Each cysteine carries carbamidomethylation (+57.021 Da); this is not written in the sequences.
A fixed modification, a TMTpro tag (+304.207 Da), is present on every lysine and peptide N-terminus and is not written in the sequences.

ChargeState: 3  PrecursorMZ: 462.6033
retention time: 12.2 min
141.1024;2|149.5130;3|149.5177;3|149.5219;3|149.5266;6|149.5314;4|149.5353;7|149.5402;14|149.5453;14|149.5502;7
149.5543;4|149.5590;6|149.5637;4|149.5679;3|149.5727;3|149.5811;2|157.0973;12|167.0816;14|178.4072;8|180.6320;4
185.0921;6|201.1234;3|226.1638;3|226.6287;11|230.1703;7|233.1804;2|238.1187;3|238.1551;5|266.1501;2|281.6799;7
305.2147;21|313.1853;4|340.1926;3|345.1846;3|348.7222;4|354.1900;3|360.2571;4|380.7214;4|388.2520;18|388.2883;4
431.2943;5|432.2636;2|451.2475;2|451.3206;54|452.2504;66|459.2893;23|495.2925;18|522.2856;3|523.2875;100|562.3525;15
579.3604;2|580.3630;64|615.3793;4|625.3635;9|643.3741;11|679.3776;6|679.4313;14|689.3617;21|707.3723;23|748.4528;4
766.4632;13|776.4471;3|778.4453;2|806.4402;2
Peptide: M[Oxidation]APSVEK
Probability: 0.99
Formula: C48[13C]14H106N10[15N]4O18S
Intensity explained: 71%
Bond coverage: 6 of 6
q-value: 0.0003
Source protein: Cytoplasmic dynein 1 heavy chain 1 (DYNC1H1, Q14204)
Taxon: Homo sapiens
Neutral mass: 1384.788 Da
Residues the ladder does not order: none
Ions assigned: 523.2875: b(2)+; 452.2504: b(1)+; 580.3630: y(2)+; 451.3206: y(1)+; 459.2893: b(2)-CH4SO+; 707.3723: b(4)+; 689.3617: b(4)-H2O+; 305.2147: whole tag; 495.2925: a(2)+; 562.3525: y(2)-H2O+; 167.0816: internal PS-H2O; 679.4313: y(3)+; 766.4632: y(4)+; 157.0973: internal PS-CO; 643.3741: b(4)-CH4SO+; 281.6799: y(2)-H2O++; 185.0921: internal PS; 679.3776: a(4)+; 748.4528: y(4)-H2O+; 226.1638: y(1)++; 778.4453: a(5)+; 806.4402: b(5)+; 432.2636: y(5)++

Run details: The analysed material came from Homo sapiens. Conditions of this sample: strain: HCT116; material: cell lysate; extract: soluble fraction after 48-58 °C heat gradient; multiplexed treatments: water control, O-acetyl-ADP-ribose, ADP-ribose, nicotinamide, NAD, AMP (1 mM each). Enzyme used for proteolysis: trypsin. Instrument and fragmentation method: Orbitrap Fusion Lumos, HCD.